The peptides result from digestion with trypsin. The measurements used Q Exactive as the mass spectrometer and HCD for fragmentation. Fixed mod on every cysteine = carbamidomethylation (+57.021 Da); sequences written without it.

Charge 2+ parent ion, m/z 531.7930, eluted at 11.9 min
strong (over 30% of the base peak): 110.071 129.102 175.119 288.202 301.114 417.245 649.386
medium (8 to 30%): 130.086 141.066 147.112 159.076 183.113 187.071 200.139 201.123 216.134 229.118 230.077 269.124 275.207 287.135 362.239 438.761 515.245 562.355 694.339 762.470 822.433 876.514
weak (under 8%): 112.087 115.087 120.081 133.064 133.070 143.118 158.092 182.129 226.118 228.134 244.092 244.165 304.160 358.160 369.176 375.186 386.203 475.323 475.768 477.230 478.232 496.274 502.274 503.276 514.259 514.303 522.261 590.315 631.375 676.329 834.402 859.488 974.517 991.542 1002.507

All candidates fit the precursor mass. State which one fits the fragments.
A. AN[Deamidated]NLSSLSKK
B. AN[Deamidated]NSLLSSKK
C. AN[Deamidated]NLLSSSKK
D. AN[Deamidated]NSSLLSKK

A, i.e. AN[Deamidated]NLSSLSKK.

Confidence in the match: 0.99
Fragment ions:
- y(1)-H2O, 129.102
- y(1)-NH3, 130.086
- y(1), 147.112
- a(2), 159.076
- b(2), 187.071
- y(2), 275.207
- b(3), 301.114
- y(3), 362.239
- int(SSLS), 375.186
- y(8)++, 438.761
- y(4), 475.323
- y(9)++, 496.274
- y(5), 562.355
- y(6)-H2O, 631.375
- y(6), 649.386
- y(7), 762.470
- y(8)-NH3, 859.488
- y(8), 876.514
- y(9)-NH3, 974.517
- y(9), 991.542